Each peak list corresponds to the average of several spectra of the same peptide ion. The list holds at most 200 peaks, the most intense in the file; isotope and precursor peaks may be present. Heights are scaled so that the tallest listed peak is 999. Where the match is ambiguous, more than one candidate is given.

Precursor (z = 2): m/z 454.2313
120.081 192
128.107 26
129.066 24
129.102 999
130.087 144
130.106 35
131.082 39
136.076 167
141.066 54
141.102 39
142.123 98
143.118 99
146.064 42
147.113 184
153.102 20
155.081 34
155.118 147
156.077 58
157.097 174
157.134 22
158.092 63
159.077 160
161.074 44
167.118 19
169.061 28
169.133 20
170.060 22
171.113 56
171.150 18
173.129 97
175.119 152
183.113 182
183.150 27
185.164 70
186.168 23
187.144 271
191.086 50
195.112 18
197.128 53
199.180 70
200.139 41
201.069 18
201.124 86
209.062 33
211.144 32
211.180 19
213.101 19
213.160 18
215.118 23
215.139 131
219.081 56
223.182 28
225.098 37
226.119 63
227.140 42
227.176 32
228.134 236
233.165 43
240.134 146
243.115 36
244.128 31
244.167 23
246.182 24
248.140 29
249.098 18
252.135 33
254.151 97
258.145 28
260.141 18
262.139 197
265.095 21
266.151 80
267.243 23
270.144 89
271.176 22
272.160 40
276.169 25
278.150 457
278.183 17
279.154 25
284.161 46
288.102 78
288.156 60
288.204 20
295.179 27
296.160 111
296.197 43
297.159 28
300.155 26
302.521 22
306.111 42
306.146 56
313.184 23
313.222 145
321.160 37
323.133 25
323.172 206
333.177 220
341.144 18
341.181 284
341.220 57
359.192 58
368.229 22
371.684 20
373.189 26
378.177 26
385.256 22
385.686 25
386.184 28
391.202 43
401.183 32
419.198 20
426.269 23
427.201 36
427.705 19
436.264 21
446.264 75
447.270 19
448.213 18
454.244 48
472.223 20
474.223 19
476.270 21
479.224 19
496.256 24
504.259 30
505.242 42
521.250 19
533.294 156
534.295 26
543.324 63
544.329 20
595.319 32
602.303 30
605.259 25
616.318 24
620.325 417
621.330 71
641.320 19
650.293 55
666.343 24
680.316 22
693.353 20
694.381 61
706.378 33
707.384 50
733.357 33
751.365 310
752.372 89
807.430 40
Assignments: 129.102 a2, 620.325 y6, 751.365 y7, 333.177 y3, 262.139 y2, 147.113 y1, 157.097 b2, 533.294 y5, 130.087 y1-NH3, 254.151 int. SLA-H2O, 270.144 int. SSL-H2O, 752.372 y7 isotope, 288.102 int. MSS-H2O, 446.264 y4, 621.330 y6 isotope, 288.156 int. SSL, 359.192 int. SSLA, 306.111 int. MSS, 272.160 int. SLA, 130.106 a2 isotope, 733.357 y7-H2O, 244.128 y2-H2O, 258.145 y5-H2O 2+, 300.155 int. LAD, 534.295 y5 isotope, 215.118 y4-NH3 2+, 419.198 int. MSSL, 447.270 y4 isotope, 260.141 a3
Best candidate: GVMSSLADK (near certain)
Modified residues: none | Formula: C37H66N10O14S

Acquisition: Sample: Escherichia coli. These are HCD spectra.